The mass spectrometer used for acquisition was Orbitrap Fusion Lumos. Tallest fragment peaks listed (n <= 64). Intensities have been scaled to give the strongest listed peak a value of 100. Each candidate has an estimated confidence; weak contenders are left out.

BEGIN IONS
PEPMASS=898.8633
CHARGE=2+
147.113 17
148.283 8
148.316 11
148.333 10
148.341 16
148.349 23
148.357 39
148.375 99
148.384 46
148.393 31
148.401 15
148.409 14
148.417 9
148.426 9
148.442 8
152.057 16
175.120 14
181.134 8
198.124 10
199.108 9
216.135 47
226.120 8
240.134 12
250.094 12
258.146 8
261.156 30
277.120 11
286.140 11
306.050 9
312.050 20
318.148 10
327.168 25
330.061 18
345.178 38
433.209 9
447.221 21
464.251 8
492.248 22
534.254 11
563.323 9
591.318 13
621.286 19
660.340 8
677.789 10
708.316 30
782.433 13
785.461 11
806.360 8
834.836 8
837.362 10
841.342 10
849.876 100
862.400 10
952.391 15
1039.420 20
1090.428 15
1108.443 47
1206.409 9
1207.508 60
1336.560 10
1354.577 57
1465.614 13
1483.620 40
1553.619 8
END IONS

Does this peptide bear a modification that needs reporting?
Reportable modification: yes; phosphorylation on S6.

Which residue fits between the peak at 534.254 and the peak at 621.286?
Between the peaks lies a gap of 87.032, matching serine (S), for which the residue mass is 87.032.

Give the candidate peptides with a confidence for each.
- SKEFVS[+79.9663]SDESSSGENK [very likely]
- SKEFVSS[+79.9663]DESSSGENK [long shot]
Same sequence; the site is what is uncertain.

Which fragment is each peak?
147.113 -> y1; 261.156 -> y2; 447.221 -> y4; 534.254 -> y5; 621.286 -> y6; 708.316 -> y7; 837.362 -> y8; 952.391 -> y9; 1039.420 -> y10; 1206.409 -> y11; 216.135 -> b2; 345.178 -> b3; 492.248 -> b4; 591.318 -> b5; 1108.443 -> y11-H3PO4; 1207.508 -> y12-H3PO4; 1354.577 -> y13-H3PO4; 677.789 -> y13-H3PO4 2+; 1483.620 -> y14-H3PO4; 806.360 -> y15-H3PO4 2+; 198.124 -> b2-H2O; 199.108 -> b2-NH3; 327.168 -> b3-H2O; 660.340 -> b6-H3PO4; 862.400 -> b8-H3PO4; 464.251 -> a4; 563.323 -> a5; 849.876 -> p-H3PO4 2+; 240.134 -> internal KE-H2O; 258.146 -> internal KE; 277.120 -> internal EF

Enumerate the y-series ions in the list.
y1, y2, y4, y5, y6, y7, y8, y9, y10 and y11.